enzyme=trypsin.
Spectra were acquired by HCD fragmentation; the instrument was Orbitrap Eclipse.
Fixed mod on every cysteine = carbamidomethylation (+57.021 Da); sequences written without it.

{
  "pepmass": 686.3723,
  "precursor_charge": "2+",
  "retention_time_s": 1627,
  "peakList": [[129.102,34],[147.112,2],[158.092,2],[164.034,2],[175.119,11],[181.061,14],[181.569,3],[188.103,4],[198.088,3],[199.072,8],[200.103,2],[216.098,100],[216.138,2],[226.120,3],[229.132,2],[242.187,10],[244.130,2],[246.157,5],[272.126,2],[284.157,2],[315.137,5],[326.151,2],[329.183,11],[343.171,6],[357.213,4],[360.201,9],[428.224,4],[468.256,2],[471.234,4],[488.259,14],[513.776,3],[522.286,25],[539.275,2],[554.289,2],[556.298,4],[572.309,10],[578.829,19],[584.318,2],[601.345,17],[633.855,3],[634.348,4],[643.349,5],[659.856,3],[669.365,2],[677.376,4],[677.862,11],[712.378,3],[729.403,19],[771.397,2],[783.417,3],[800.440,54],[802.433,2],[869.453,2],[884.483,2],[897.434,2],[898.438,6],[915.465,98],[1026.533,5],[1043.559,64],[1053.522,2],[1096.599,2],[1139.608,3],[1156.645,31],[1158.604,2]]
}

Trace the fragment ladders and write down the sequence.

Precursor at m/z 686.3723 and 2+, hence neutral mass 1370.730 Da.

Series: y; read from: C-terminus; start: water plus a proton (19.018):
y1 175.119: +156.101 = R
y2 246.157: +71.038 = A
y3 360.201: +114.044 = N
y4 488.259: +128.058 = Q
y5 601.345: +113.086 = L/I
y6 729.403: +128.058 = Q
y7 800.440: +71.037 = A
y8 915.465: +115.025 = D
y9 1043.559: +128.094 = K
y10 1156.645: +113.086 = L/I
Final y -> MH+: 215.09 = possibly N + T, or Q + S (order not shown)

b-ion series, N-terminus onward, starting at 1.007 (a proton):
b2 216.098: +215.091 = possibly N + T, or Q + S (order not shown)
b3 329.183: +113.085 = L/I
b5 572.309: +243.126 = possibly D + K, or R + S (order not shown)
b6 643.349: +71.040 = A
b7 771.397: +128.048 = Q
b8 884.483: +113.086 = L/I

The steps fix (215.091 Da)LKDAQLQNAR, where a mass stands for residues that they leave open. L is written for L/I.

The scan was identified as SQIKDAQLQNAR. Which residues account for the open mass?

215.091 = SQ (calculated 215.091)
The peptide's calculated mass is 1370.727 Da.

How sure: confident, 99%
Fragment annotation:
158.092	y1-17
175.119	y1
188.103	a2
198.088	b2-18
199.072	b2-17
200.103	internal-AQ
216.098	b2
229.132	y2-17
242.187	internal-IK
244.130	internal-KD
246.157	y2
329.183	b3
343.171	y3-17
357.213	internal-IKD
360.201	y3
471.234	y4-17
488.259	y4
513.776	y9-17^2
522.286	y9^2
554.289	b5-18
572.309	b5
578.829	y10^2
584.318	y5-17
601.345	y5
633.855	y11-18^2
634.348	y11-17^2
643.349	b6
677.376	precursor-18^2
677.862	precursor-17^2
712.378	y6-17
729.403	y6
771.397	b7
783.417	y7-17
800.440	y7
884.483	b8
898.438	y8-17
915.465	y8
1026.533	y9-17
1043.559	y9
1139.608	y10-17
1156.645	y10